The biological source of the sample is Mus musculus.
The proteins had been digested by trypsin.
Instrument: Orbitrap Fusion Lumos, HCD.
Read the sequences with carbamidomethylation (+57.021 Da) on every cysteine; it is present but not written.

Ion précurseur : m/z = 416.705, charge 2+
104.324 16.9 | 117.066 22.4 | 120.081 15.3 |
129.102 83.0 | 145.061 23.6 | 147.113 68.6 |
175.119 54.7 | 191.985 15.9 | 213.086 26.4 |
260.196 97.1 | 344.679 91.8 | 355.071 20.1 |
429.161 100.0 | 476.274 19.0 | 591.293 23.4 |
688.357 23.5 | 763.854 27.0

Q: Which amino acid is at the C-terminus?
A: Lysine, symbol K.

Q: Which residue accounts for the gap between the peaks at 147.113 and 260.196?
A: Gap 113.083: leucine or isoleucine (L/I), residue mass 113.084.

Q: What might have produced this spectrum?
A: GSPDTDIK, probability 99%

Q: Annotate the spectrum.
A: 147.113 (y1) | 260.196 (y2) | 476.274 (y4) | 591.293 (y5) | 688.357 (y6) | 344.679 (y6^2) | 145.061 (b2) | 129.102 (y1-H2O) | 117.066 (a2) | 213.086 (internal PD) | 429.161 (internal PDTD)

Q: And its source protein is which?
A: Isoform 2 of Histone acetyltransferase KAT6B (Kat6b, Q8BRB7-2), residues 371 to 378; the same sequence is also encoded elsewhere (other genes: 1).

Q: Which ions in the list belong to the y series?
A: y1, y2, y4, y5 and y6.